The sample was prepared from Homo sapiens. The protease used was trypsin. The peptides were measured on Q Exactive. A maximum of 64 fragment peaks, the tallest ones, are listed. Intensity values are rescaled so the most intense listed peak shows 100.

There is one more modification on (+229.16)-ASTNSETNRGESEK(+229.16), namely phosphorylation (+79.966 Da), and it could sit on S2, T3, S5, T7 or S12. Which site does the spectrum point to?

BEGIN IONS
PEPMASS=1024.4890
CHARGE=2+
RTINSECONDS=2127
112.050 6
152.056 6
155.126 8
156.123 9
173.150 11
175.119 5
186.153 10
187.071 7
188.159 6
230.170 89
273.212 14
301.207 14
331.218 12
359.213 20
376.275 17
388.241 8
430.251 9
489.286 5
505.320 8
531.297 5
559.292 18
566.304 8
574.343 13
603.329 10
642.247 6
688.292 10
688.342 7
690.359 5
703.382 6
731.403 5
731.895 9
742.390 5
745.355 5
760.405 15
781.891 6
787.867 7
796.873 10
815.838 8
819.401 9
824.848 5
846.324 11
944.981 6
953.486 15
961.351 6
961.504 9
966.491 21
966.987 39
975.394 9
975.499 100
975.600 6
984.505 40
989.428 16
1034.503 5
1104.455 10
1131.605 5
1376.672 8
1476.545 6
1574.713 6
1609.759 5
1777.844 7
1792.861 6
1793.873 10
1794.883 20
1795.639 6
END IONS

The modified site is S12, giving (+229.16)-ASTNSETNRGES(+79.97)EK(+229.16). Putting the modification on S12 matches b8+ at 1034.503 and b11+ at 1376.672; putting it on T7 does not. S12 fits b5+ at 690.359, b6+ at 819.401 and b11+ at 1376.672; the alternative, S5, fails to. What is seen for b4+ at 603.329, b6+ at 819.401 and b11+ at 1376.672 fits S12 and does not fit T3.

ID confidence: confident, 99%
Matched peaks: 230.170 is intact tag; 273.212 is a1+; 301.207 is b1+; 376.275 is y1+; 388.241 is b2+; 489.286 is b3+; 505.320 is y2+; 566.304 is y8-H3PO4++; 574.343 is y3-H3PO4+; 603.329 is b4+; 690.359 is b5+; 703.382 is y4-H3PO4+; 760.405 is y5-H3PO4+; 781.891 is y12-H3PO4++; 787.867 is b13-H3PO4++; 819.401 is b6+; 975.499 is prec-H3PO4++; 1034.503 is b8+; 1131.605 is y8-H3PO4+; 1376.672 is b11+; 1574.713 is b13-H3PO4+